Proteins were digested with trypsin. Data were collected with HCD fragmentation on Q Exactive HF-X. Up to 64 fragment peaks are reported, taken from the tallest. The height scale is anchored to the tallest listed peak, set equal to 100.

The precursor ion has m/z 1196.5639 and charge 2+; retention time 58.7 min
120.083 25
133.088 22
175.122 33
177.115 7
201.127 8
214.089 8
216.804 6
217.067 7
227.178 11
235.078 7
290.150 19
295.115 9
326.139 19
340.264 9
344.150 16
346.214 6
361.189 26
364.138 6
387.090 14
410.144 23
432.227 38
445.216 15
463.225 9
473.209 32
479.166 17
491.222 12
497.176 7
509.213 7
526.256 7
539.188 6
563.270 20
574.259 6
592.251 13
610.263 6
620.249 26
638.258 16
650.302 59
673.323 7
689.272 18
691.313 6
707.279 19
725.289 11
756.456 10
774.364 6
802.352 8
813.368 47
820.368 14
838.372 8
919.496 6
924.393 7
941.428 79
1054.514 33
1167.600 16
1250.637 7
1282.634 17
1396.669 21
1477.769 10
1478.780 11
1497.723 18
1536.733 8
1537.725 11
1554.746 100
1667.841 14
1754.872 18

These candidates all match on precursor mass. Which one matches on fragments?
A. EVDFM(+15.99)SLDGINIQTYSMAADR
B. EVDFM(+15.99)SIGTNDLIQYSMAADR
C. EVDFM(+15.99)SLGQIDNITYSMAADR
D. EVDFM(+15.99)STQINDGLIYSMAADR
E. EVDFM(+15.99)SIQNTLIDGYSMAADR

Answer: B

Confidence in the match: 0.99
Ion assignments:
| m/z | ion |
|---|---|
| 1554.746 | y14+ |
| 941.428 | y8+ |
| 650.302 | y6+ |
| 813.368 | y7+ |
| 432.227 | y4+ |
| 175.122 | y1+ |
| 1054.514 | y9+ |
| 473.209 | b4-H2O+ |
| 361.189 | y3+ |
| 620.249 | b5-H2O+ |
| 120.083 | imm(F) |
| 410.144 | int. DFM(+15.99) |
| 1396.669 | y12+ |
| 563.270 | y5+ |
| 707.279 | b6-H2O+ |
| 326.139 | b3-H2O+ |
| 290.150 | y2+ |
| 1497.723 | y13+ |
| 1754.872 | y16+ |
| 1282.634 | y11+ |
| 1167.600 | y10+ |
| 344.150 | b3+ |
| 638.258 | b5+ |
| 1667.841 | y15+ |
| 820.368 | b7-H2O+ |
| 491.222 | b4+ |
| 1537.725 | y14-NH3+ |
| 227.178 | int. LI |
| 725.289 | b6+ |
| 295.115 | int. FM(+15.99) |
| 463.225 | a4+ |
| 838.372 | b7+ |
| 1536.733 | y14-H2O+ |
| 201.127 | a2+ |
| 217.067 | int. M(+15.99)S-H2O |
| 509.213 | int. VDFM(+15.99) |
| 497.176 | int. DFM(+15.99)S |
| 235.078 | int. M(+15.99)S |
| 610.263 | a5+ |
| 574.259 | b5-CH4SO+ |